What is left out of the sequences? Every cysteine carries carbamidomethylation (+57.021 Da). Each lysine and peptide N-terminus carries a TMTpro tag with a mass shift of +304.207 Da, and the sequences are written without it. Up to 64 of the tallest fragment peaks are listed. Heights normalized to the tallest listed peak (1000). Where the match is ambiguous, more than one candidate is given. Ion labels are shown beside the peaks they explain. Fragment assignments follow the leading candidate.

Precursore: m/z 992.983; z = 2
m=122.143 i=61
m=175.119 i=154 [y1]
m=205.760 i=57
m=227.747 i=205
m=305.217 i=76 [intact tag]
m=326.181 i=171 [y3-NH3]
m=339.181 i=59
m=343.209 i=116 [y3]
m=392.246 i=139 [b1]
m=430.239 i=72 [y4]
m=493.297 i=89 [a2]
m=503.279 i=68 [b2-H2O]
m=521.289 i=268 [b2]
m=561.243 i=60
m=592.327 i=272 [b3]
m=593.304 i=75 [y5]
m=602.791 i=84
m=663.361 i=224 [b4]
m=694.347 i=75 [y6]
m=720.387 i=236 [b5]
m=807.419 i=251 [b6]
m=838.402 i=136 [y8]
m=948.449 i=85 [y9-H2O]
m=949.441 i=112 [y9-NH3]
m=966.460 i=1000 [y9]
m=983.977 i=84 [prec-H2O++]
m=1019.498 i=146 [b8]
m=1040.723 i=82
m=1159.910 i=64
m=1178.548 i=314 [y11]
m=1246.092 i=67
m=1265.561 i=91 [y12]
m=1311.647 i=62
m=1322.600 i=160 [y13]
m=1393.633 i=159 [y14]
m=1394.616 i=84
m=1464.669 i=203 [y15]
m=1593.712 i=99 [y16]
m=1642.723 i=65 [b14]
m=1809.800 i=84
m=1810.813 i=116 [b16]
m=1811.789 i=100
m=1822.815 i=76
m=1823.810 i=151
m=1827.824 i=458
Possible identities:
* SEAAGSPDQGSTYSPAR (confidence 99%)
Chemical formula: C76[13C]7H130N22[15N]2O32; Calculated monoisotopic mass: 1983.9459 Da; Matched intensity: 74%; Protein match: Chloride channel CLIC-like protein 1 (CLCC1, Q96S66); Protein positions: 519-535; Protein's organism: Homo sapiens

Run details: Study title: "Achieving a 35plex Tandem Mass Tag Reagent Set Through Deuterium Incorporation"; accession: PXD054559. Species of origin: Homo sapiens. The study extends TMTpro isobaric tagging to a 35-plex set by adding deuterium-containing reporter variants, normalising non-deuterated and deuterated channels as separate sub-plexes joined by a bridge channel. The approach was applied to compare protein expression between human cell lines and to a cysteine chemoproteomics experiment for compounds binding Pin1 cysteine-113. Recorded for this sample: material: cells. The proteins had been digested by trypsin. Fragmentation: HCD.